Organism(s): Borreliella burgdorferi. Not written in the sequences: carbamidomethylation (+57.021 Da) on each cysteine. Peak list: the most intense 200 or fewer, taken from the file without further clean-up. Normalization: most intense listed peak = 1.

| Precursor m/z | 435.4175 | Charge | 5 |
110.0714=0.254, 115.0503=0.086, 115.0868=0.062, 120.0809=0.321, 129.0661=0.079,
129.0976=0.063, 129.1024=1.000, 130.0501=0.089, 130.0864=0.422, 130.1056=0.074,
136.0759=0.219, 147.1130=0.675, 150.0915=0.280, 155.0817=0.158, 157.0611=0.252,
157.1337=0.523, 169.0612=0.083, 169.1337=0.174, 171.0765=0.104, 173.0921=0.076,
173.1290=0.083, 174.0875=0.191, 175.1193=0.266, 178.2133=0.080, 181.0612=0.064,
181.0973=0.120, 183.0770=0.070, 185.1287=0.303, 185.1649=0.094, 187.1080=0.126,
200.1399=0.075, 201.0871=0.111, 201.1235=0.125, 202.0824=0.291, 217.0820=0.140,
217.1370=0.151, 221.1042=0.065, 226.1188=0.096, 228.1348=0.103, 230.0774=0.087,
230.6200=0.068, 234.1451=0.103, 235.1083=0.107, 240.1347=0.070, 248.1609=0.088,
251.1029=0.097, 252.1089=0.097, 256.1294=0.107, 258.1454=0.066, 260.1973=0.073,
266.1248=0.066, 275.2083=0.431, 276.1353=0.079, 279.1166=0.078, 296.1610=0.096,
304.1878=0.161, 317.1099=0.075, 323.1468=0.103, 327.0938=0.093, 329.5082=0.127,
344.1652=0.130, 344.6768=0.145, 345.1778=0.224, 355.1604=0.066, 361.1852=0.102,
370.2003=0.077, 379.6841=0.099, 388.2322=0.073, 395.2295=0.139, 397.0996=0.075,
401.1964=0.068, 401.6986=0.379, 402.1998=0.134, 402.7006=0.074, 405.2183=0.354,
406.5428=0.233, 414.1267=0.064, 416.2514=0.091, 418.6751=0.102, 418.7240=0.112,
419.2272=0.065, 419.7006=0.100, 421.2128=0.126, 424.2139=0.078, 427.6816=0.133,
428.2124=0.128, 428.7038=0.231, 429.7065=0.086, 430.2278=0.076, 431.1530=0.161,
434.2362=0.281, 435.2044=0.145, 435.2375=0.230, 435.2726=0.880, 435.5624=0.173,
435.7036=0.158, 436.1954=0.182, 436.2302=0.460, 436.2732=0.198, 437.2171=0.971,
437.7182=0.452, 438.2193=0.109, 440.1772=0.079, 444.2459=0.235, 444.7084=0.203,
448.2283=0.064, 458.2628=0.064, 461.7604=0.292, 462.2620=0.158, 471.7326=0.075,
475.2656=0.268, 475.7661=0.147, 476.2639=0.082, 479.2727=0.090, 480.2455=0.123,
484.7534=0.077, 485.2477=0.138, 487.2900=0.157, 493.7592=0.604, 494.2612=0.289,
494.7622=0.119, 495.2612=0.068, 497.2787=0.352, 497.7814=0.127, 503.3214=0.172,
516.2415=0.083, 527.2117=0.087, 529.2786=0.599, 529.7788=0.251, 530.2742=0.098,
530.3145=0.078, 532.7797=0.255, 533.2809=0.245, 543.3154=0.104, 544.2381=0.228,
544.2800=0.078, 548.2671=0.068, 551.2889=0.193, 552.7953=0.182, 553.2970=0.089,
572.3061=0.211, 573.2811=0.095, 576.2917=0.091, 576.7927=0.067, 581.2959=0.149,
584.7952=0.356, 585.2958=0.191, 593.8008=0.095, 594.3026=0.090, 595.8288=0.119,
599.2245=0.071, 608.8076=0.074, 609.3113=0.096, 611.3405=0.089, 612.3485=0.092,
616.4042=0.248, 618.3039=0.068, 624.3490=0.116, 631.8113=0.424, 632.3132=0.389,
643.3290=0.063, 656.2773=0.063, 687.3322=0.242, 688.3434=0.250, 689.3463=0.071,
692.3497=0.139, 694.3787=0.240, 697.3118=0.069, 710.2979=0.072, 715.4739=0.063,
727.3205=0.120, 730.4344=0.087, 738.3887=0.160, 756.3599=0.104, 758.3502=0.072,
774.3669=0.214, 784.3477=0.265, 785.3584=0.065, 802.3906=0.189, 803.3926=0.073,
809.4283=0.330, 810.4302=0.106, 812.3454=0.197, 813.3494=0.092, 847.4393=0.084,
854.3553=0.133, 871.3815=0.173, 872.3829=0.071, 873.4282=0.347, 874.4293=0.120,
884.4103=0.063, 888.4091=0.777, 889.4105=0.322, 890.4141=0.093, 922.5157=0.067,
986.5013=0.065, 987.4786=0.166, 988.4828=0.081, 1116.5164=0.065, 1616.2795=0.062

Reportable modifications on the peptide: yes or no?
Yes, oxidation on M16.

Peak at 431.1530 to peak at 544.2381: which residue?
The gap equals 113.0851 and corresponds to leucine or isoleucine (L/I), which has a residue mass of 113.0841.

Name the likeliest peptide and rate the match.
NSDNIKTDVEALANHM(+15.99)EKK
Conf.: very high, 99%
Other contenders: nothing close

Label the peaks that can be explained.
147.1130 = y1; 275.2083 = y2; 551.2889 = y4; 688.3434 = y5; 344.6768 = y5(2+); 802.3906 = y6; 401.6986 = y6(2+); 873.4282 = y7; 437.2171 = y7(2+); 493.7592 = y8(2+); 329.5082 = y8(3+); 529.2786 = y9(2+); 593.8008 = y10(2+); 643.3290 = y11(2+); 202.0824 = b2; 317.1099 = b3; 431.1530 = b4; 544.2381 = b5; 888.4091 = b8; 444.7084 = b8(2+); 987.4786 = b9; 1116.5164 = b10; 129.1024 = y1-18; 130.0864 = y1-17; 487.2900 = y4-64; 533.2809 = y4-18; 624.3490 = y5-64; 738.3887 = y6-64; 809.4283 = y7-64; 405.2183 = y7-64(2+); 428.2124 = y7-18(2+); 428.7038 = y7-17(2+); 922.5157 = y8-64; 461.7604 = y8-64(2+); 484.7534 = y8-18(2+); 497.2787 = y9-64(2+); 584.7952 = y10-18(2+); 611.3405 = y11-64(2+); 414.1267 = b4-17; 527.2117 = b5-17; 756.3599 = b7-17; 871.3815 = b8-17; 174.0875 = a2; 516.2415 = a5; 157.1337 = internal-AL-28; 173.0921 = internal-EA-28; 183.0770 = internal-EA-18; 185.1287 = internal-AL; 200.1399 = internal-NI-28; 201.0871 = internal-EA; 217.0820 = internal-TD; 228.1348 = internal-NI; 230.0774 = internal-DN; 240.1347 = internal-EK-18; 252.1089 = internal-NH; 258.1454 = internal-EK; 323.1468 = internal-ANH; 345.1778 = internal-KTD; 436.2302 = internal-LANH; 444.2459 = internal-KTDV; 458.2628 = internal-IKTD; 110.0714 = imm H; 130.1056 = y1-18 iso1; 402.1998 = y6(2+) iso1; 402.7006 = y6(2+) iso2; 437.7182 = y7(2+) iso1; 438.2193 = y7(2+) iso2; 462.2620 = y8-64(2+) iso1; 494.2612 = y8(2+) iso1; 494.7622 = y8(2+) iso2; 495.2612 = y8(2+) iso3; 497.7814 = y9-64(2+) iso1; 529.7788 = y9(2+) iso1; 530.2742 = y9(2+) iso2; 585.2958 = y10-18(2+) iso1; 594.3026 = y10(2+) iso1; 689.3463 = y5 iso1; 803.3926 = y6 iso1; 810.4302 = y7-64 iso1; 872.3829 = b8-17 iso1; 874.4293 = y7 iso1; 889.4105 = b8 iso1; 890.4141 = b8 iso2; 988.4828 = b9 iso1